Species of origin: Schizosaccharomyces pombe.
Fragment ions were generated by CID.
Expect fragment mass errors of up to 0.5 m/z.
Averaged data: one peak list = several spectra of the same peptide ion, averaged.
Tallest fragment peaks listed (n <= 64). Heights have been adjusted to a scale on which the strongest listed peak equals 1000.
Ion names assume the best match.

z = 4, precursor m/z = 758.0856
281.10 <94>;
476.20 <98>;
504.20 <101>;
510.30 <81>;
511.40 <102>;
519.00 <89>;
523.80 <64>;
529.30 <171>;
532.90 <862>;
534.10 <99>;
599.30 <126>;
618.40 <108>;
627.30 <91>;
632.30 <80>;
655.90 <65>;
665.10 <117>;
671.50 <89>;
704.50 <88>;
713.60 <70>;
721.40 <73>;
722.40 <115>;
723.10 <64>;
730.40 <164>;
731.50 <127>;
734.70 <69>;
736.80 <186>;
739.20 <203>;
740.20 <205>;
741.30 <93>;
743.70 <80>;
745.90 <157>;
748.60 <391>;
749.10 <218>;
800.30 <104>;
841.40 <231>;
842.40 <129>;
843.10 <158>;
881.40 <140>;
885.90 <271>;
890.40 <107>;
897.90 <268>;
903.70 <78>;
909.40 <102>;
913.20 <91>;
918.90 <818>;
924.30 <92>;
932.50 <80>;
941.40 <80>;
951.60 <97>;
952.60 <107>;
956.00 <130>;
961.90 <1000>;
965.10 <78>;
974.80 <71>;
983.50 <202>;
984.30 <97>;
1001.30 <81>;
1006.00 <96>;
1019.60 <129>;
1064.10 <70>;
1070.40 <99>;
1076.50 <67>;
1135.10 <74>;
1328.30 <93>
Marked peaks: 504.20 is y(4)+; 632.30 is y(5)+ +Q; 890.40 is y(7)+ +EE; 1019.60 is y(8)+ +E; 510.30 is y(8)++; 618.40 is y(10)++ +SE; 748.60 is y(12)++ +M[+15.9949]L; 983.50 is y(16)++; 951.60 is b(8)+; 476.20 is b(8)++; 532.90 is b(9)++ +I; 841.40 is b(14)++; 897.90 is b(15)++ +L; 941.40 is b(16)++ +S; 1006.00 is b(17)++ +E; 1070.40 is b(18)++ +E; 1135.10 is b(19)++ +E; 800.30 is b(20)+++ +E; 1328.30 is b(22)++ +QE; 885.90 is b(22)+++; 918.90 is b(23)+++ +V; 961.90 is b(24)+++ +E; 932.50 is b(16)-H2O++
Interpretation: SHIDHDFVIPEDEM[+15.9949]LSEEEEQEVEK 0.99
Formula: C128H193N31O52S | Share of listed intensity explained: 55% | Cleavages seen: 14 of 24 | From protein: Uncharacterized protein C1450.03 (SPCC1450.03, Q9Y7N1) | Residues: 196-220 | Species: Schizosaccharomyces pombe | Order not fixed by the main ion series: S1-V8, P10-E13